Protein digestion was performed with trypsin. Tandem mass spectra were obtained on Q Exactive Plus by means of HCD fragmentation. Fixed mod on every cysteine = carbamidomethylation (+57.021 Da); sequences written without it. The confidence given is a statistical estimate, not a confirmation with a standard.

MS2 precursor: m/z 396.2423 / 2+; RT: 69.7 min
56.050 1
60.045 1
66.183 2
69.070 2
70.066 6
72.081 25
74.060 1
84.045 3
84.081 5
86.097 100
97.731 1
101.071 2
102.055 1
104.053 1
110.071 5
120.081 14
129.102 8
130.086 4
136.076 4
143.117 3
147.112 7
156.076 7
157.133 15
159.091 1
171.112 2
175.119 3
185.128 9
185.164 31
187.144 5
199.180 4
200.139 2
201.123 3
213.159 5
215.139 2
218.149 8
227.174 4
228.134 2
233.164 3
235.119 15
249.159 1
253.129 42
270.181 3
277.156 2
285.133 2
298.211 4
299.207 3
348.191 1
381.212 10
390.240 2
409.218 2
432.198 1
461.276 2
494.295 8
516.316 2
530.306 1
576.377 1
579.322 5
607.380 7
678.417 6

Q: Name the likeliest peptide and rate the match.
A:
1. VIGLGVPH - fairly confident

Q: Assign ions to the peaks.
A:
y1 156.076
y2 253.129
y4 409.218
y6 579.322
b2 213.159
b3 270.181
y2-H2O 235.119
a2 185.164
int(IG-CO) 143.117
int(IG) 171.112
int(GLG) 228.134
imm. P 70.066
imm. V 72.081
imm. L/I 86.097
imm. H 110.071